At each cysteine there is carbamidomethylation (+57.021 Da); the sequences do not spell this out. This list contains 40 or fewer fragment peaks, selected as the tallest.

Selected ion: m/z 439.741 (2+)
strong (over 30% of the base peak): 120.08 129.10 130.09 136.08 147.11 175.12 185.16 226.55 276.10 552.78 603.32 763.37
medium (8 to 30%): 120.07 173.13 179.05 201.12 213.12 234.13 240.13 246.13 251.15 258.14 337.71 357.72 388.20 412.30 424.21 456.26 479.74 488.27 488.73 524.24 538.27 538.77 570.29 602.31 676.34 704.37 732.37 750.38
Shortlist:
1. GRIEFEK	fairly confident, 90%
Formula: C39H63N11O12
Matched intensity: 35%
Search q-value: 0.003
Protein's organism: Fervidobacterium pennivorans
Measured neutral mass: 877.467 Da
Ion assignments:
| m/z | ion |
|---|---|
| 147.11 | y1 |
| 456.26 | b4 |
| 603.32 | b5 |
| 732.37 | b6 |
| 129.10 | y1-H2O |
| 130.09 | y1-NH3 |
| 258.14 | y2-H2O |
| 704.37 | a6 |
| 120.08 | F immonium |

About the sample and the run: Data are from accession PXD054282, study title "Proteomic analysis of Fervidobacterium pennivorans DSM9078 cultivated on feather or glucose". The sample was prepared from Fervidobacterium pennivorans DSM 9078. Conditions of this sample: strain: DSM 9078; genome: CP003260. The digest was prepared with trypsin. Data acquired on Orbitrap Exploris 480.